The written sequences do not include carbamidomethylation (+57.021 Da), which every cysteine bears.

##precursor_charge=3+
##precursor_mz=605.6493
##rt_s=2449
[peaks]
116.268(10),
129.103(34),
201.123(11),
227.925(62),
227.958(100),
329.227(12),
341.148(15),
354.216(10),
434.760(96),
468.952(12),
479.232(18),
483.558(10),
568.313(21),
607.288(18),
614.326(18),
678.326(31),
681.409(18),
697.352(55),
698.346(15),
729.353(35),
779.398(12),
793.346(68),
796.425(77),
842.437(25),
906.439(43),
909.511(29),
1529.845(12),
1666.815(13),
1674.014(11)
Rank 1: DLKPENVLLDAQM[Oxidation]NAK
Match confidence: 0.90
Next best: nothing close
PTMs: oxidation on M13
Molecular formula: C77H131N21O27S
Bond coverage: 7 of 15
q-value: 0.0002
Residues the ladder does not order: D1-N6, M13-K16
Peak assignments:
ion	m/z
y1-H2O	129.10
a2	201.12
int(PEN)	341.15
y4	479.23
y5	607.29
y6-CH4SO	614.33
y6	678.33
b6	697.35
y7-CH4SO	729.35
b7-NH3	779.40
y7	793.35
b7	796.43
y8-CH4SO	842.44
y8	906.44
b8	909.51

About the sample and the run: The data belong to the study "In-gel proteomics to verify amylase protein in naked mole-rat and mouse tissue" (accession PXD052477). Species in the dataset: Mus musculus and Heterocephalus glaber. Recorded for this sample: extract: in-gel tryptic digest. Digested with trypsin. Peptides were fragmented with HCD and the spectra were recorded on Orbitrap Exploris 480.